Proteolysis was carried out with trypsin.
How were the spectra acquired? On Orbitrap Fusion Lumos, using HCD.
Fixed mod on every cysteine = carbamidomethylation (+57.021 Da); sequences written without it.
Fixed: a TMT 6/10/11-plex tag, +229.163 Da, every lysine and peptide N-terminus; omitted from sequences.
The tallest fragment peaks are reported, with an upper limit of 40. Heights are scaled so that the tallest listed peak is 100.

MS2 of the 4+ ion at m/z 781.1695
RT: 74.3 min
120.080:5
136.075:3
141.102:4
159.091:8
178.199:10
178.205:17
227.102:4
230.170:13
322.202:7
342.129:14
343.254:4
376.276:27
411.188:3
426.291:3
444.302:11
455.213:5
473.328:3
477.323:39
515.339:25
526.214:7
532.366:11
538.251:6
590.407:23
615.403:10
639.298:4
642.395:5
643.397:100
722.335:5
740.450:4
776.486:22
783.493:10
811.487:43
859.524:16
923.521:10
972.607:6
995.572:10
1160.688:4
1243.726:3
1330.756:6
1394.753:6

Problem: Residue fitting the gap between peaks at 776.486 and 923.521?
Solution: The interval measures 147.035 and matches methionine (M) with oxidation, residue mass 147.035.

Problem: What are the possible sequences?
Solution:
  LTAQPAPSPEDLTLSM[Oxidation]STIM[Oxidation]WLTK - almost certain

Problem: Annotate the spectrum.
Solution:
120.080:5 ?
136.075:3 ?
141.102:4 ?
159.091:8 immonium W
178.199:10 ?
178.205:17 ?
227.102:4 int. PE
230.170:13 whole tag
322.202:7 ?
342.129:14 int. PED
343.254:4 b1
376.276:27 y1
411.188:3 int. PSPE
426.291:3 b2-H2O
444.302:11 b2
455.213:5 int. PEDL
473.328:3 ?
477.323:39 y2
515.339:25 b3
526.214:7 int. PSPED
532.366:11 ?
538.251:6 ?
590.407:23 y3
615.403:10 a4
639.298:4 int. PSPEDL
642.395:5 ?
643.397:100 b4
722.335:5 ?
740.450:4 b5
776.486:22 y4
783.493:10 a6
811.487:43 b6
859.524:16 y5-CH4SO
923.521:10 y5
972.607:6 y6-CH4SO
995.572:10 b8
1160.688:4 y8-CH4SO
1243.726:3 ?
1330.756:6 ?
1394.753:6 y10-CH4SO

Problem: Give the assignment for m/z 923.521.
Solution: m/z 923.521, ion y5, the last 5 residues (MWLTK), charge 1+.